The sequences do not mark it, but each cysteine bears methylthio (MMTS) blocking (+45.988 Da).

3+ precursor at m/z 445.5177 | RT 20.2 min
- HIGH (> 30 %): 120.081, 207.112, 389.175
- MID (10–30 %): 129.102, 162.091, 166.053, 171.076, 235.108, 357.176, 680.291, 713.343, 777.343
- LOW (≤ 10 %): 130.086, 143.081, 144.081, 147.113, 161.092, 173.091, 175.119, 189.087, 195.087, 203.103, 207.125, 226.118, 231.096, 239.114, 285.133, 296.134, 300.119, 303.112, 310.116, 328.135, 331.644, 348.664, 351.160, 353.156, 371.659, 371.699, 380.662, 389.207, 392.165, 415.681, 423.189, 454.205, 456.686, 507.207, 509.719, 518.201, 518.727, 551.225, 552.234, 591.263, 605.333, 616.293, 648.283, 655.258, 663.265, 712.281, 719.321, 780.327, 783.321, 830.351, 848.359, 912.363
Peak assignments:
  207.11 a2
  120.08 Imm-F
  680.29 b7
  166.05 y1
  235.11 b2
  171.08 int. ST-H2O
  161.09 int. ST-CO
  552.23 b5
  783.32 y7
  189.09 int. ST
  719.32 y7-CH4SO
  303.11 y2
  712.28 y6
  518.20 y4
  648.28 y6-CH4SO
  507.21 y9²⁺
  392.17 y7²⁺
  454.21 y4-CH4SO
  239.11 y2-CH4SO
  912.36 y8
  203.10 int. TE-CO
  231.10 int. TE
  848.36 y8-CH4SO
  353.16 int. HSQ
  655.26 y5
  456.69 y8²⁺
  296.13 y5-CH4SO²⁺
  195.09 int. GH
  423.19 b4
  591.26 y5-CH4SO
  328.14 y5²⁺
Call: SFSTEAGHSQHM(+15.99)
Match probability: 98%
Molecular formula: C54H79N17O21S
Calculated mass: 1333.5357 Da
Error: -3.3 ppm
Matched intensity: 53%
Backbone bonds with an ion: 9 of 11
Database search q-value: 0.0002
Termini: one end was not made by the enzyme
Order not fixed by the main ion series: S1-F2, S9-Q10

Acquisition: Organism(s): Marchantia polymorpha. Protein digestion was performed with trypsin. Acquired on Orbitrap Exploris 480 with HCD.